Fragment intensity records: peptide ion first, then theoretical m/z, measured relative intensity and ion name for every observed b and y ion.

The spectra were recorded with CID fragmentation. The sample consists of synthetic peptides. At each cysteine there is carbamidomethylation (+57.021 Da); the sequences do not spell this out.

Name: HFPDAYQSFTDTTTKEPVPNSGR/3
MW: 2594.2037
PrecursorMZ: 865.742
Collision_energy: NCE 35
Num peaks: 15
285.135 80 b2
530.268 40 y5
643.839 40 y12++
701.352 20 y13++
726.389 100 y7
855.432 40 y8
932.955 10 y17++
935.418 50 b16++
983.527 10 y9
1014.487 20 y18++
1050.006 50 y19++
1107.519 10 y20++
1156.046 999 y21++
1229.580 50 y22++
1309.548 10 b11

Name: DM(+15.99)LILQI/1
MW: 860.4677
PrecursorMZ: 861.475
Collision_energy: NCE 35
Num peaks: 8
263.070 80 b2
373.245 80 y3
376.154 380 b3
486.329 40 y4
489.238 799 b4
599.413 110 y5
602.322 889 b5
730.380 999 b6

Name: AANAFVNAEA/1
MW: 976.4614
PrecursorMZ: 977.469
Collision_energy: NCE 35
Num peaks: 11
404.178 10 y4
475.230 60 b5
503.246 70 y5
574.298 190 b6
650.314 50 y6
688.341 100 b7
721.352 30 y7
759.378 539 b8
835.394 50 y8
888.421 999 b9
906.432 10 y9

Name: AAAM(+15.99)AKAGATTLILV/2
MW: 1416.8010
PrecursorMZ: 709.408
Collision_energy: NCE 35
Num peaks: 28
231.170 30 y2
344.254 20 y3
361.154 20 b4
432.191 30 b5
457.338 10 y4
481.242 20 b11++
529.334 250 y11++
537.784 380 b12++
558.386 50 y5
560.286 80 b6
594.326 999 b13++
602.852 30 y12++
631.323 40 b7
638.371 40 y13++
650.868 909 b14++
659.434 120 y6
673.889 20 y14++
688.345 40 b8
730.471 10 y7
759.382 50 b9
787.492 20 y8
858.529 30 y9
860.429 40 b10
961.477 20 b11
986.624 20 y10
1057.662 20 y11
1074.561 120 b12
1187.645 160 b13

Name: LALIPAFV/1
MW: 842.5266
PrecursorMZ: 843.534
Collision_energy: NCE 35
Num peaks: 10
265.155 70 y2
298.213 40 b3
411.297 60 b4
433.245 999 y4
508.349 20 b5
546.329 130 y5
579.386 140 b6
659.413 280 y6
726.455 669 b7
730.450 360 y7

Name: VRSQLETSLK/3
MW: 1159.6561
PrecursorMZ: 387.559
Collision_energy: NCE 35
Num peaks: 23
130.602 49 y2++
147.113 97 y1
224.642 73 y4++
236.137 146 b4++
256.177 122 b2
260.197 24 y2
289.163 49 y5++
292.679 634 b5++
343.209 244 b3
345.705 219 y6++
347.229 122 y3
357.201 901 b6++
407.725 97 b7++
448.277 999 y4
451.241 49 b8++
453.251 122 y8++
471.267 536 b4
507.783 49 b9++
531.301 97 y9++
577.319 804 y5
584.352 171 b5
690.403 122 y6
713.394 24 b6

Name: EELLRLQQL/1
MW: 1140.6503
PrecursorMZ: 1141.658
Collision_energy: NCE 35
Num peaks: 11
372.177 20 b3
485.261 20 b4
501.303 10 y4
641.362 210 b5
657.404 90 y5
754.446 50 b6
770.488 150 y6
882.504 170 b7
883.572 999 y7
1010.563 519 b8
1012.615 619 y8

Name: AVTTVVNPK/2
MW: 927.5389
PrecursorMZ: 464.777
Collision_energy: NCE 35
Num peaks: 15
171.113 180 b2
244.166 360 y2
272.160 110 b3
329.200 10 y6++
358.208 380 y3
373.208 60 b4
379.724 599 y7++
429.258 20 y8++
457.277 919 y4
472.277 500 b5
556.345 280 y5
571.345 200 b6
657.393 280 y6
685.388 70 b7
758.441 999 y7

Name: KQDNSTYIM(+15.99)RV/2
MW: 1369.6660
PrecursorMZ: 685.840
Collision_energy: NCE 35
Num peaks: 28
257.161 166 b2
274.187 144 y2
287.135 22 b5++
337.659 22 b6++
372.188 511 b3
399.713 33 y6++
421.223 355 y3
443.229 22 y7++
475.733 22 b8++
486.231 89 b4
500.250 22 y8++
534.307 533 y4
549.250 11 b9++
557.763 11 y9++
573.263 100 b5
621.793 588 y10++
627.301 411 b10++
674.310 111 b6
697.370 422 y5
798.418 433 y6
837.374 166 b7
885.450 422 y7
950.458 255 b8
999.493 899 y8
1097.493 122 b9
1114.520 999 y9
1242.578 721 y10
1253.594 55 b10